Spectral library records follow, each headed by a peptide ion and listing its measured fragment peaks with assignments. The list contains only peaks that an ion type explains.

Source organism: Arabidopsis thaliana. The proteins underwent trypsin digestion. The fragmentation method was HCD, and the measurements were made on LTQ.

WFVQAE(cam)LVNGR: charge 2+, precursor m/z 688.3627
120.080	970	F immonium
159.090	632	W immonium
175.119	467	y1
200.138	156	VQ-CO internal
228.133	155	VQ internal
232.138	116	y2
306.157	840	a2
334.153	624	b2
346.180	171	y3
415.215	120	b3-H2O
433.216	115	b3
445.246	223	y4
463.242	134	y8-H2O++
558.327	192	y5
744.395	347	y6
815.429	849	y7
926.463	274	y8-NH3
943.488	849	y8
1042.559	999	y9
1189.608	298	y10
Est. probability: 0.90

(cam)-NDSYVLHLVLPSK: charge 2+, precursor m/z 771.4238
129.102	476	y1-H2O
130.086	172	y1-NH3
136.075	526	Y immonium
144.076	150	a1
147.112	368	y1
172.071	106	b1
234.144	247	y2
259.103	264	a2
270.071	111	b2-NH3
287.098	443	b2
313.186	115	y3-H2O
331.197	999	y3
356.117	170	b3-H2O
357.104	103	b3-NH3
374.129	146	b3
444.281	331	y4
463.300	230	VLHL internal
519.183	232	b4-H2O
537.192	118	b4
636.261	179	b5
793.493	230	y7
886.407	219	b7
906.579	229	y8
999.484	233	b8
1005.638	129	y9
1098.552	255	b9
1211.632	130	b10
1255.738	177	y11
Est. probability: 0.85

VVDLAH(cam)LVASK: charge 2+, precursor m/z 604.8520
129.102	631	y1-H2O
130.086	331	y1-NH3
143.117	181	VA-CO internal
147.112	528	y1
159.076	107	AS internal
171.112	179	VA internal
171.148	999	a2
185.164	241	LV-CO internal
199.143	333	b2
213.159	129	LV internal
216.133	141	y2-H2O
234.145	292	y2
258.143	166	VAS internal
305.180	209	y3
314.169	430	b3
379.205	101	LAH(cam) internal
391.725	89	y7++
448.271	114	y8++
478.278	98	AH(cam)LV internal
494.236	187	DLAH(cam) internal
505.784	261	y9++
517.328	119	y5
555.320	260	y10++
692.366	157	b6
711.412	263	y6
782.443	271	y7
805.450	273	b7
895.532	101	y8
904.515	165	b8
992.545	106	y9-H2O
1010.554	668	y9
Est. probability: 0.90